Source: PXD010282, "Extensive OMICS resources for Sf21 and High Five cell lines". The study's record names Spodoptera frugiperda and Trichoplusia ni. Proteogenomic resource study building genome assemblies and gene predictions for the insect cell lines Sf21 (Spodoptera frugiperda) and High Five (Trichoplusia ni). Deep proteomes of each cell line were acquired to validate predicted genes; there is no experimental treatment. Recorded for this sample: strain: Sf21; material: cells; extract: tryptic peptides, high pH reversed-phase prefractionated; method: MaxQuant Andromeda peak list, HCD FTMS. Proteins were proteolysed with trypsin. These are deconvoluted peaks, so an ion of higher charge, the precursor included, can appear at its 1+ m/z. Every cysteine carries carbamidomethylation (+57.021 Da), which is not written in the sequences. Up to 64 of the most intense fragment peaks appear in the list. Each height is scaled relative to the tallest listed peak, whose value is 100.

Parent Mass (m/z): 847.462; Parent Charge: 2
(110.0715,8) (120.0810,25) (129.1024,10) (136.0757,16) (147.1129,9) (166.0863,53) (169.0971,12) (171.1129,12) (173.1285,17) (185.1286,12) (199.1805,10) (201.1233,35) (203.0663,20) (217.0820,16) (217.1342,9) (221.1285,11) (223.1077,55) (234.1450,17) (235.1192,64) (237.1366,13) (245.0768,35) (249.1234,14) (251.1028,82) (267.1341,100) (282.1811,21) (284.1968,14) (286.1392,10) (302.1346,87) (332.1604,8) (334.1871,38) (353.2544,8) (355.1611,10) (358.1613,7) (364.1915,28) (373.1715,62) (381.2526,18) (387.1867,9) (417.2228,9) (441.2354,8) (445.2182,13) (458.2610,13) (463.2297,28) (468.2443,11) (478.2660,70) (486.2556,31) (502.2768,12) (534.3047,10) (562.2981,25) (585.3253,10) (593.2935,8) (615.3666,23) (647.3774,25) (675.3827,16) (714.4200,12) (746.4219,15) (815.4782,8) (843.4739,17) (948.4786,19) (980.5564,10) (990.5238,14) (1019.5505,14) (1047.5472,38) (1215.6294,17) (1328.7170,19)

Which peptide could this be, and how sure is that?
#1 SDVALVEPHVPAIVTF (0.99)

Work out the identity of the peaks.
110.0715 imm. H; 120.0810 imm. F; 166.0863 y1; 203.0663 b2; 249.1234 y2-H2O; 267.1341 y2; 282.1811 PAI internal; 284.1968 VAL internal; 286.1392 DVA internal; 302.1346 b3; 334.1871 PHV internal; 355.1611 b4-H2O; 373.1715 b4; 381.2526 VPAI internal; 458.2610 a5; 463.2297 VEPH internal; 468.2443 b5-H2O; 486.2556 b5; 502.2768 PHVPA internal; 585.3253 b6; 647.3774 y6; 948.4786 b9; 980.5564 y9; 1019.5505 a10; 1047.5472 b10; 1215.6294 b12; 1328.7170 b13

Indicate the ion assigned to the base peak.
m/z 267.1341: y2, the last 2 residues (TF), charge 1+.

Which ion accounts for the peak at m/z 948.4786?
The signal at m/z 948.4786 corresponds to b9, namely the first 9 residues (SDVALVEPH), charge 1+.

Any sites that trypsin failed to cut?
Count: 0.